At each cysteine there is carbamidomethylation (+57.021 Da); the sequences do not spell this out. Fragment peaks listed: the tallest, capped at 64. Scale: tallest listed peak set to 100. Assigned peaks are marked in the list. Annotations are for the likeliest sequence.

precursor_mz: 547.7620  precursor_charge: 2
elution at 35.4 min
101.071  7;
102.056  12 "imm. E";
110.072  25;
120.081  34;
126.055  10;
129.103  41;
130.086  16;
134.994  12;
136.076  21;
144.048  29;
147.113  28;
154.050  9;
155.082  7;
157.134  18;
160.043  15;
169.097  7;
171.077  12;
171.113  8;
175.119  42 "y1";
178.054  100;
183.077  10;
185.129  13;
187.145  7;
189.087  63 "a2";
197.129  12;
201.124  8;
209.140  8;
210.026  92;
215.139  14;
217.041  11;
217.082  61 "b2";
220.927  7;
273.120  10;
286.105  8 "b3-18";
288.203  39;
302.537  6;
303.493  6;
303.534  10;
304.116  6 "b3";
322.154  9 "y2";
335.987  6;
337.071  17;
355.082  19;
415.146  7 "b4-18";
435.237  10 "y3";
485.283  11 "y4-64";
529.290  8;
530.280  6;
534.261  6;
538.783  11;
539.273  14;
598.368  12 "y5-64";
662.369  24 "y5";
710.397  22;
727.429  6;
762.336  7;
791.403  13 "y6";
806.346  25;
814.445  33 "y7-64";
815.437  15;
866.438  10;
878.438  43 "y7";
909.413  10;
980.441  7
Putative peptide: SESELNLM[Oxidation]R [almost certain, 99%]
Mods: oxidation on M8
Calculated monoisotopic mass: 1093.5074 Da
Mass error: +1.9 ppm
Matched intensity: 30%
Cleavages seen: 6 of 8
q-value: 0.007
Protein match: Methionine aminopeptidase (map, A0ABT6T9B9)
Measured neutral mass: 1093.509 Da

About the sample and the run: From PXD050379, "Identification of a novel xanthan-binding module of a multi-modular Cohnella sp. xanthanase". The sample was prepared from Cohnella sp. Experimental condition: strain: 56 VKM B-36720; genome: JAZDQE000000000; material: culture supernatant (secretome); extract: in-gel tryptic digest. The protease used was trypsin. Fragment spectra were generated by HCD and measured on Q Exactive HF.